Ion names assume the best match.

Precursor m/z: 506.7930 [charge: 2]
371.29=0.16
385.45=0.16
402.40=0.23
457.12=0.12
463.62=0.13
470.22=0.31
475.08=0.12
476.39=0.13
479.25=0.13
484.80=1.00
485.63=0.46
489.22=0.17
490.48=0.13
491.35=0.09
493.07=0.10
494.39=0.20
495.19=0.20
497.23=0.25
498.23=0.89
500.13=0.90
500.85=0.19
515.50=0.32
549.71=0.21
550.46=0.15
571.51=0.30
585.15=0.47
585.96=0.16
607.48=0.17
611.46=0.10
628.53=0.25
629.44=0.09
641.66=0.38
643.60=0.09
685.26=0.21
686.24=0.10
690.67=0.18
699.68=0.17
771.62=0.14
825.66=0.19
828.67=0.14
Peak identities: 402.40 [y3], 515.50 [y4], 628.53 [y5], 699.68 [y6], 828.67 [y7], 463.62 [y8^2], 611.46 [b6], 385.45 [b4 or y3-NH3], 498.23 [p-H2O^2], 629.44 [y5 isotope]
Peptide call: SPEALIQVR - 99%
Modifications: none
Error: +0.2 ppm
Intensity explained: 25%
Order not shown by the fragments: Q7-R9

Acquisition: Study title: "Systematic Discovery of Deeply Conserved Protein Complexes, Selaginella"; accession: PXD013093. Source organism: Selaginella moellendorffii. Experimental condition: run type: fraction series; material: green tissue; extract: native protein extract, size exclusion chromatography; fraction: SEC fraction 04. The proteins underwent trypsin digestion. The instrument used was Orbitrap Fusion Lumos. Fragment m/z values are accurate only to about 0.5.